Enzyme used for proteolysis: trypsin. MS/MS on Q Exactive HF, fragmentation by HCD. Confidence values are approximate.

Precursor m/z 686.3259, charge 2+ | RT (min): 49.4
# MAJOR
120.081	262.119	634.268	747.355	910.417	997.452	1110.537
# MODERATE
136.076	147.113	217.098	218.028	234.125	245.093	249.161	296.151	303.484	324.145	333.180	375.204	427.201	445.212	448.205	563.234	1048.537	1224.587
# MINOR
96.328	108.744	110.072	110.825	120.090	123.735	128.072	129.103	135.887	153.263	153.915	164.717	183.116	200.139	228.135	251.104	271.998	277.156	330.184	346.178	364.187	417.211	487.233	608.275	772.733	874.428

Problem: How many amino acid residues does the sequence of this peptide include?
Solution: 12 residues long.

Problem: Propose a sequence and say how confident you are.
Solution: {"FNLSYIADDGEK": "99%"}

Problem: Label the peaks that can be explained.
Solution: 120.081: imm(F); 129.103: y_1-H2O; 136.076: imm(Y); 147.113: y_1; 200.139: NL-CO internal; 228.135: NL internal; 234.125: a_2; 245.093: b_2-NH3; 249.161: YI-CO internal; 251.104: SY internal; 262.119: b_2; 277.156: YI internal; 333.180: y_3; 346.178: LSY-H2O internal; 364.187: LSY internal; 375.204: b_3; 445.212: b_4-NH3; 448.205: y_4; 563.234: y_5; 608.275: b_5-NH3; 634.268: y_6; 747.355: y_7; 910.417: y_8; 997.452: y_9; 1110.537: y_10; 1224.587: y_11